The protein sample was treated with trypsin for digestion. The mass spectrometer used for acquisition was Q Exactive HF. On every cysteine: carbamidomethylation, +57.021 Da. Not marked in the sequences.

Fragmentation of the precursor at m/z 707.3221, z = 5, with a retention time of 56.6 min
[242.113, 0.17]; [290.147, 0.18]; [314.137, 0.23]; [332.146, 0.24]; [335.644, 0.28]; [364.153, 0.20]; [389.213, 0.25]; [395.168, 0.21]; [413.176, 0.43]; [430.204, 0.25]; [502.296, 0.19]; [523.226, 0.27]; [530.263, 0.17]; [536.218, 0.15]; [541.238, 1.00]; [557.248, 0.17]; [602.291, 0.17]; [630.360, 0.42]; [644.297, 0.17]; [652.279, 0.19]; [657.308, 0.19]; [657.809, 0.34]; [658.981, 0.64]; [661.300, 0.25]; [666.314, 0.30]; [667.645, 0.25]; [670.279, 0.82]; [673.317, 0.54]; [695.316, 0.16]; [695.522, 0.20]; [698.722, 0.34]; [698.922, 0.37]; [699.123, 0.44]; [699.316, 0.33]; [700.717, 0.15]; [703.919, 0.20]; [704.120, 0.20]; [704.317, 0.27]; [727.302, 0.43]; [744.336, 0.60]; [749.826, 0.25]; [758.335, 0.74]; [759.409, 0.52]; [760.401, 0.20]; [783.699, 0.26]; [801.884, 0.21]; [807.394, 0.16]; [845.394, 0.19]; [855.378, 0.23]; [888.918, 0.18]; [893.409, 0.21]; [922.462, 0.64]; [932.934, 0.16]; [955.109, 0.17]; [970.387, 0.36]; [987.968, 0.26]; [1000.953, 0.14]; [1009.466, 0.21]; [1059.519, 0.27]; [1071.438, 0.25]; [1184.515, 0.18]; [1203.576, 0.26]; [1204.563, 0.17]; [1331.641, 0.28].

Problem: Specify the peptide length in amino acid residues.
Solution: The peptide has 33 residues.

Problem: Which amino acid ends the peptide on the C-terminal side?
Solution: The residue is arginine (R).

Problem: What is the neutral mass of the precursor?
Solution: 3531.574 Da. Working: subtract the proton mass 1.00728 from the m/z, then multiply by 5.

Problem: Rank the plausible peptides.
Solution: HSTSQEGQDTIHGHPGSSSGGR[+0.9840]QGSHYEQLVDR
Reliability: 0.90
Other possibilities: nothing close

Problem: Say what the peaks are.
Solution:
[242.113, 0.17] [internal PGS]; [290.147, 0.18] [y2]; [314.137, 0.23] [n/a]; [332.146, 0.24] [internal HGH]; [335.644, 0.28] [b6++]; [364.153, 0.20] [b7++]; [389.213, 0.25] [y3]; [395.168, 0.21] [b4-H2O]; [413.176, 0.43] [b4]; [430.204, 0.25] [internal R[+0.9840]QGS]; [502.296, 0.19] [y4]; [523.226, 0.27] [b5-H2O]; [530.263, 0.17] [y8++]; [536.218, 0.15] [b10++]; [541.238, 1.00] [b5]; [557.248, 0.17] [b16+++]; [602.291, 0.17] [y10++]; [630.360, 0.42] [y5]; [644.297, 0.17] [n/a]; [652.279, 0.19] [b6-H2O]; [657.308, 0.19] [y11-H2O++]; [657.809, 0.34] [y11-NH3++]; [658.981, 0.64] [n/a]; [661.300, 0.25] [b12++]; [666.314, 0.30] [y11++]; [667.645, 0.25] [n/a]; [670.279, 0.82] [b6]; [673.317, 0.54] [y19+++]; [695.316, 0.16] [n/a]; [695.522, 0.20] [n/a]; [698.722, 0.34] [n/a]; [698.922, 0.37] [n/a]; [699.123, 0.44] [n/a]; [699.316, 0.33] [n/a]; [700.717, 0.15] [n/a]; [703.919, 0.20] [parent-NH3^5]; [704.120, 0.20] [parent-NH3^5 isotope]; [704.317, 0.27] [parent-NH3^5 2nd isotope]; [727.302, 0.43] [b7]; [744.336, 0.60] [n/a]; [749.826, 0.25] [b14-NH3++]; [758.335, 0.74] [b14++]; [759.409, 0.52] [y6]; [760.401, 0.20] [n/a]; [783.699, 0.26] [y22+++]; [801.884, 0.21] [y14++]; [807.394, 0.16] [n/a]; [845.394, 0.19] [y15++]; [855.378, 0.23] [n/a]; [888.918, 0.18] [y16++]; [893.409, 0.21] [y25+++]; [922.462, 0.64] [y7]; [932.934, 0.16] [n/a]; [955.109, 0.17] [y27+++]; [970.387, 0.36] [b9]; [987.968, 0.26] [n/a]; [1000.953, 0.14] [y19-NH3++]; [1009.466, 0.21] [y19++]; [1059.519, 0.27] [y8]; [1071.438, 0.25] [b10]; [1184.515, 0.18] [b11]; [1203.576, 0.26] [y10]; [1204.563, 0.17] [n/a]; [1331.641, 0.28] [y11].

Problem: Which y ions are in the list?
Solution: y2, y3, y4, y5, y6, y7, y8, y10, y11, y14, y15, y16, y19, y22, y25 and y27.